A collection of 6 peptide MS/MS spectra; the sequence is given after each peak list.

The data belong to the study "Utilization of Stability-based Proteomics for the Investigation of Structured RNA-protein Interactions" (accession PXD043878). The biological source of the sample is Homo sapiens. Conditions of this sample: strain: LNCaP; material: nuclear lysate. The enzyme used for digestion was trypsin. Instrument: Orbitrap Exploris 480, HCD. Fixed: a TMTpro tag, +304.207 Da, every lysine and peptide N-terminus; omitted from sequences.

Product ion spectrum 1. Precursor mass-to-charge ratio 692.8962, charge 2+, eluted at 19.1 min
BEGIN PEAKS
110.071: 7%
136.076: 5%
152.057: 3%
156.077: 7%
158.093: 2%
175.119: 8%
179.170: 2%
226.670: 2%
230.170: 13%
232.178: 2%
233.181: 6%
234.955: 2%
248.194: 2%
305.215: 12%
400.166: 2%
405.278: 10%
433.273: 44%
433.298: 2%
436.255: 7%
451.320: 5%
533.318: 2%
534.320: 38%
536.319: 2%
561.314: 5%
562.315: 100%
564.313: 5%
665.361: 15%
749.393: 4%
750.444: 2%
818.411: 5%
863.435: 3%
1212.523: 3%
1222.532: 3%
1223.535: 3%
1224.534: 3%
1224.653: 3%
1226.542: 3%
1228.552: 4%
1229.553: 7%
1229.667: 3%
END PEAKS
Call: MQANNAK, probability 90%
Molecular formula: C46[13C]14H103N13[15N]4O17S | Matched intensity: 11% | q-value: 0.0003 | From protein: Large ribosomal subunit protein eL29 (RPL29, P47914) | Neutral mass: 1383.778 Da | Residues whose order the peaks leave open: none
Explained peaks: 305.215 is intact tag, 436.255 is b1, 451.320 is y1, 564.313 is b2, 749.393 is b4, 863.435 is b5, 750.444 is y4, 536.319 is a2

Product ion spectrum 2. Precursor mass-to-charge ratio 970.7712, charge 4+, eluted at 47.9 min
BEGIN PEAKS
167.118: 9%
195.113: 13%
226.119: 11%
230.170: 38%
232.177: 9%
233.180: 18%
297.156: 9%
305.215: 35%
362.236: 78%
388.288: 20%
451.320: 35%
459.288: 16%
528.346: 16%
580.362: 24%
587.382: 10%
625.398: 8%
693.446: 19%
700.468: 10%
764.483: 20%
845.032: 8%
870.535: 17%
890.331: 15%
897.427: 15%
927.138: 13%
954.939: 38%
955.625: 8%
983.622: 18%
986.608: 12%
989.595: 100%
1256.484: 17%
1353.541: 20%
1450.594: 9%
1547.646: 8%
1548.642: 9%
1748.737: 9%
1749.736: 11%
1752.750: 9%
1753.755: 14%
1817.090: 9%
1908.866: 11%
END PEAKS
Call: GPPPPPGDENREMDDPSVGPKIPQALEK, probability 90%
Molecular formula: C152[13C]21H278N38[15N]6O53S | Matched intensity: 66% | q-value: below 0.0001 | From protein: Splicing factor 3B subunit 2 (SF3B2, Q13435) | Neutral mass: 3879.056 Da | Residues whose order the peaks leave open: P3-D14, P16-V18, G19-I22, P23-Q24
Explained peaks: 989.595 is y6, 362.236 is b1, 954.939 is b15(2+), 305.215 is intact tag, 451.320 is y1, 580.362 is y2, 764.483 is y4, 693.446 is y3, 870.535 is int(PSVGPK), 459.288 is b2, 528.346 is a3, 897.427 is b14(2+), 195.113 is int(PP), 986.608 is y13(2+), 226.119 is int(PQ), 1908.866 is b15, 587.382 is int(GPK), 700.468 is int(GPKI), 167.118 is int(PP-CO), 297.156 is int(PQA), 845.032 is y10(2+)

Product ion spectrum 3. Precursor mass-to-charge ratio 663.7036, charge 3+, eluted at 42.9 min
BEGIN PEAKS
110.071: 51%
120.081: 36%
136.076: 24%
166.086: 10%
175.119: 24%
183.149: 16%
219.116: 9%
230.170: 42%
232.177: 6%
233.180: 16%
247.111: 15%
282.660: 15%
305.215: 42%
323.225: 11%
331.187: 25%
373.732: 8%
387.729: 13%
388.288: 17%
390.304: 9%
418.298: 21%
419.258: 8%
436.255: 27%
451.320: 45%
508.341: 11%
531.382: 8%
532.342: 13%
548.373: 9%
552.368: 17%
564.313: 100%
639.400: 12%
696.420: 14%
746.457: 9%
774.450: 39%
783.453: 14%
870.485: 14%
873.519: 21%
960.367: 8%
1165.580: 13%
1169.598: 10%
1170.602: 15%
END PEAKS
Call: MQPLVM[+15.9949]VSSGSTK, probability 99%
Molecular formula: C73[13C]14H151N17[15N]4O26S2 | Matched intensity: 43% | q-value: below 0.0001 | From protein: Cingulin (CGN, Q9P2M7) | Neutral mass: 1988.089 Da | Residues whose order the peaks leave open: P3-L4, M6-V7
Explained peaks: 564.313 is b2, 451.320 is y1, 305.215 is intact tag, 774.450 is b4, 436.255 is b1, 873.519 is b5, 552.368 is y2, 870.485 is y6, 783.453 is y5, 696.420 is y4, 639.400 is y3, 746.457 is a4

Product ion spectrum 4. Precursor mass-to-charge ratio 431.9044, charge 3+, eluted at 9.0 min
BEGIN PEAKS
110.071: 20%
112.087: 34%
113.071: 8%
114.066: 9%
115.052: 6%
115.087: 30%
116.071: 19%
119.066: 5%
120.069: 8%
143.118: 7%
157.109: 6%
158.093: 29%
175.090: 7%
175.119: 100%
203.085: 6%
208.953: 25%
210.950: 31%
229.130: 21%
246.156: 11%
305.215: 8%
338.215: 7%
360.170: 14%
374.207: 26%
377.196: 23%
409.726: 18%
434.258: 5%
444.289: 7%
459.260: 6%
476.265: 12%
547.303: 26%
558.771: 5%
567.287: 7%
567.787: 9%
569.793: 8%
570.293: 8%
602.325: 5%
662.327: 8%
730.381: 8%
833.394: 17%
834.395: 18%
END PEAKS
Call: RGNDAVMAR, probability 99%
Molecular formula: C46[13C]7H93N17[15N]2O16S | Matched intensity: 60% | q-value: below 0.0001 | From protein: Cytoplasmic aconitate hydratase (ACO1, P21399) | Neutral mass: 1292.691 Da | Residues whose order the peaks leave open: G2-N3
Explained peaks: 175.119 is y1, 112.087 is imm R-NH3, 158.093 is y1-NH3, 547.303 is y5, 374.207 is b4(2+), 377.196 is y3, 229.130 is y2-NH3, 409.726 is b5(2+), 833.394 is y8, 360.170 is y3-NH3, 476.265 is y4, 246.156 is y2, 305.215 is intact tag, 662.327 is y6, 730.381 is b4-NH3, 175.090 is int(MA-CO), 459.260 is b6(2+), 203.085 is int(MA), 157.109 is y1-H2O

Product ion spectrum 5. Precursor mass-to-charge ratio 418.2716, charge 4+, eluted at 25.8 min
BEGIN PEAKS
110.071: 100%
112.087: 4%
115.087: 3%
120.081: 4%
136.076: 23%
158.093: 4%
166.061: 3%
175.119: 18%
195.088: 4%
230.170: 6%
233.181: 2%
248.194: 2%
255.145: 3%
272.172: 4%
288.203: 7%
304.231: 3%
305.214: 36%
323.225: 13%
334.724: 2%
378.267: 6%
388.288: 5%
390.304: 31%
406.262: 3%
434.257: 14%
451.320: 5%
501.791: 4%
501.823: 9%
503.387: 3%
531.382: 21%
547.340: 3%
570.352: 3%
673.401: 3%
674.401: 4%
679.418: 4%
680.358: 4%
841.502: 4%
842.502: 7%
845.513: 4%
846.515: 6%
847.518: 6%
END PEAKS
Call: IIHGAGKLPR, probability 90%
Molecular formula: C64[13C]14H134N18[15N]4O17 | Matched intensity: 62% | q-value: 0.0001 | From protein: Zinc finger and BTB domain-containing protein 7B (ZBTB7B, O15156) | Neutral mass: 1669.057 Da | Residues whose order the peaks leave open: I1-I2, G4-L8
Explained peaks: 110.071 is imm H, 305.214 is intact tag, 390.304 is a1, 531.382 is b2, 175.119 is y1, 501.823 is y7(2+), 112.087 is imm R-NH3, 158.093 is y1-NH3, 272.172 is y2, 195.088 is int(HG), 255.145 is y2-NH3, 570.352 is y8(2+), 503.387 is a2, 334.724 is b3(2+)

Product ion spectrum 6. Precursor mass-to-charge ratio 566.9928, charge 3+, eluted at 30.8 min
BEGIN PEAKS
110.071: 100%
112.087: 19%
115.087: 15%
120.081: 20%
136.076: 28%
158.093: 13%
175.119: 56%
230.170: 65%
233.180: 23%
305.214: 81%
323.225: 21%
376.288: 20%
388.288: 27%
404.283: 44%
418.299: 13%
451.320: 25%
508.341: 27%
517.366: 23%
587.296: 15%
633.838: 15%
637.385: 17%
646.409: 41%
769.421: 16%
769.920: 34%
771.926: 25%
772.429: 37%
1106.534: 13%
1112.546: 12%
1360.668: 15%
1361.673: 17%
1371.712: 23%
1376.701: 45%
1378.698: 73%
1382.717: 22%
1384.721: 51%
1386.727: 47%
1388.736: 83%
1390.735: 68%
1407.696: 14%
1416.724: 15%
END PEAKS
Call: VIEMEREGK, probability 90%
Molecular formula: C61[13C]14H129N15[15N]4O22S | Matched intensity: 23% | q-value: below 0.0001 | From protein: Cytoskeleton-associated protein 5 (CKAP5, Q14008) | Neutral mass: 1697.957 Da | Residues whose order the peaks leave open: M4-R6
Explained peaks: 305.214 is intact tag, 404.283 is b1, 646.409 is b3, 508.341 is y2, 451.320 is y1, 517.366 is b2, 376.288 is a1, 112.087 is imm R-NH3, 637.385 is y3